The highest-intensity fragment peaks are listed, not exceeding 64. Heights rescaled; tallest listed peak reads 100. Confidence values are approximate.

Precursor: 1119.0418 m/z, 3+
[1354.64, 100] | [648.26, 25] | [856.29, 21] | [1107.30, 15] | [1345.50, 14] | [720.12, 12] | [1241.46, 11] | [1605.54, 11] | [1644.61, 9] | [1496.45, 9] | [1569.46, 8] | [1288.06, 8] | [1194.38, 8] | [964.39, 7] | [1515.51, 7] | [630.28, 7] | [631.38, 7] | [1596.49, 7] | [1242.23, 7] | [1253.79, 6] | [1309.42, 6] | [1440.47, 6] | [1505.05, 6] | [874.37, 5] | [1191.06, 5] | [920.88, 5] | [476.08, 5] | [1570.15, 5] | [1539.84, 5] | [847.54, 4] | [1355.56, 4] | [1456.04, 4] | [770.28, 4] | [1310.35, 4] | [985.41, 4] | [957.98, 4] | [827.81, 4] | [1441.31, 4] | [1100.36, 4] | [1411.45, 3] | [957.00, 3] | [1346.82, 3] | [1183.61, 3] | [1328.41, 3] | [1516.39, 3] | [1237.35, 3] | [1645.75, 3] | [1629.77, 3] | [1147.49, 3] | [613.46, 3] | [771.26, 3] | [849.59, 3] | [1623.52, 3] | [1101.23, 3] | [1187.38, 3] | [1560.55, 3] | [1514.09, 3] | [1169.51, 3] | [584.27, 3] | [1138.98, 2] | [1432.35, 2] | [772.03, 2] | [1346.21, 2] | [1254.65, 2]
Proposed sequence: M[Oxidation]GTNDLPETT[Phospho]DDEEGDDDDDDDEDEEEAK
Confidence in the match: 65%
Alternative assignments: M[Oxidation]GTNDLPET[Phospho]TDDEEGDDDDDDDEDEEEAK, 30%
Neutral mass: 3354.104 Da
Peaks accounted for, assuming the first: 630.28 [b6-H2O]; 648.26 [b6]; 720.12 [y6]; 770.28 [y13++]; 827.81 [y14++]; 856.29 [y15++ or b8-H2O]; 874.37 [b8]; 920.88 [y16++]; 964.39 [y8]; 985.41 [y17++]; 1100.36 [y19++]; 1138.98 [b20++]; 1147.49 [b21-H3PO4++]; 1187.38 [b21-H2O++]; 1191.06 [y20++]; 1194.38 [y10]; 1241.46 [y21++]; 1309.42 [y11]; 1310.35 [y11 iso1]; 1345.50 [y23-H2O++]; 1354.64 [y23++]; 1440.47 [b25++]; 1456.04 [b26-H3PO4++]; 1496.45 [b26-H2O++ or b26-NH3++]; 1505.05 [b26++]; 1515.51 [b13]; 1516.39 [b13 iso1]; 1569.46 [b27++]; 1644.61 [b14]; 1645.75 [b14 iso1]

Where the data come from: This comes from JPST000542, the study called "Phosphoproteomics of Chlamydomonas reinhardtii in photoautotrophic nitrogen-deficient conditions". Sample conditions: organism: Chlamydomonas reinhardtii; material: cells; medium: photoautotrophic, nitrogen-deficient, air with 5% CO2. Proteins were cut into peptides with trypsin. Instrument: LTQ Orbitrap. Low-resolution MS/MS; allow 0.5 m/z on fragment masses.